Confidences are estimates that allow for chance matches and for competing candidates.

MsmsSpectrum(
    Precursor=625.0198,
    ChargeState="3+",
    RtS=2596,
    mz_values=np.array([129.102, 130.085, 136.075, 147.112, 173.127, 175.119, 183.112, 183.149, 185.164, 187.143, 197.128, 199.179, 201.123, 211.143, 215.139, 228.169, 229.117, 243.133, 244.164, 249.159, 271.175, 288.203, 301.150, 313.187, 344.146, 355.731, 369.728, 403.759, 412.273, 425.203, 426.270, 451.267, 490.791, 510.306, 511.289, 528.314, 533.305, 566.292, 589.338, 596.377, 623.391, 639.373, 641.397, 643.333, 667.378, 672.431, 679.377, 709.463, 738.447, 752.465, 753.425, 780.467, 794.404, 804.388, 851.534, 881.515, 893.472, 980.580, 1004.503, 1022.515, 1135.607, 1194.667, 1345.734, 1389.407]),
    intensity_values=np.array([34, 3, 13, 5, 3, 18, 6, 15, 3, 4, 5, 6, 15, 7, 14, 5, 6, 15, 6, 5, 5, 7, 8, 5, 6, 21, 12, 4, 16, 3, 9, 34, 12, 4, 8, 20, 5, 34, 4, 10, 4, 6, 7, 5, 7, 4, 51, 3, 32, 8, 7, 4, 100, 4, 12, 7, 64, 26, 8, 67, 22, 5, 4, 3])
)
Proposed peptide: VKKGDPLLEVDLDYLR [confident]
Modified residues: none
Chemical formula: C85H141N21O26
Bond coverage: 12 of 15
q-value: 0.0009
Taxon: Pseudoramibacter alactolyticus
Precursor neutral mass: 1872.038 Da
Order taken from the database: V1-K2, K3-D5
Assignments: 136.075 is Imm-Y, 175.119 is y1, 201.123 is int(EV-CO), 211.143 is b2-NH3, 215.139 is int(LE-CO), 228.169 is b2, 229.117 is int(EV), 243.133 is int(LE), 271.175 is y2-NH3, 288.203 is y2, 301.150 is int(KGD), 313.187 is b6^2, 344.146 is int(EVD), 369.728 is b7^2, 426.270 is b8^2, 451.267 is y3, 490.791 is b9^2, 510.306 is b5-H2O, 511.289 is b5-NH3, 528.314 is b5, 566.292 is y4, 679.377 is y5, 738.447 is b7, 794.404 is y6, 851.534 is b8, 893.472 is y7, 980.580 is b9, 1004.503 is y8-H2O, 1022.515 is y8, 1135.607 is y9, 1194.667 is b11, 1345.734 is y11

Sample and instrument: The study's record names Anaerostipes caccae and Pseudoramibacter alactolyticus. Mid-exponential cell pellets lysed by bead beating in deoxycholate/B-PER, TCA precipitation, reduction/alkylation, trypsin digestion, C18 tip cleanup; label-free nanoLC-MS/MS on Q Exactive, C18, positive mode, Top10 DDA. The sample: material: cells; time: mid-exponential phase. Proteins were proteolysed with trypsin. Instrument = Q Exactive; fragmentation = HCD.